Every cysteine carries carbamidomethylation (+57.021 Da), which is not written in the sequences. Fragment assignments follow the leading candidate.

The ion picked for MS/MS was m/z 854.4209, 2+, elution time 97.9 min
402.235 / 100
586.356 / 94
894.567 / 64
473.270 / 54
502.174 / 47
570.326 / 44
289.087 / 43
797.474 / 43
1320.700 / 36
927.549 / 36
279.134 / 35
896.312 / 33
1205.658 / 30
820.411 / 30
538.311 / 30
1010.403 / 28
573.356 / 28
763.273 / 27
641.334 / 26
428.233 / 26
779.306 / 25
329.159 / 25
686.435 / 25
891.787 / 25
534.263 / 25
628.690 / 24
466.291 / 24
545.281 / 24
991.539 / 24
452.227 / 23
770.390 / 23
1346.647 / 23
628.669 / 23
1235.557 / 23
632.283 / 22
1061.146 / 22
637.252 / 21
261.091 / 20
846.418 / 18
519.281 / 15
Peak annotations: 402.235 (y4); 586.356 (y6); 473.270 (y5); 289.087 (b2); 1320.700 (y12); 927.549 (y9); 896.312 (b7); 1205.658 (y11); 763.273 (b6-H2O); 1235.557 (b10); 261.091 (a2)
Sequences that fit:
1. [+26.0157]-DM[+15.9949]VDFMDLLLAPASK (prob. 0.80)

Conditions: The origin of the sample is Arabidopsis thaliana. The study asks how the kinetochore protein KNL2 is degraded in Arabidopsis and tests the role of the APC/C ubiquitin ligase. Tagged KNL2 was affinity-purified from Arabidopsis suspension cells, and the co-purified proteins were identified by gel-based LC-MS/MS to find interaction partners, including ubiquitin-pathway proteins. Sample details: extract: IgG bead affinity purification, in-gel tryptic digest. The peptides result from digestion with trypsin. Instrument = maXis.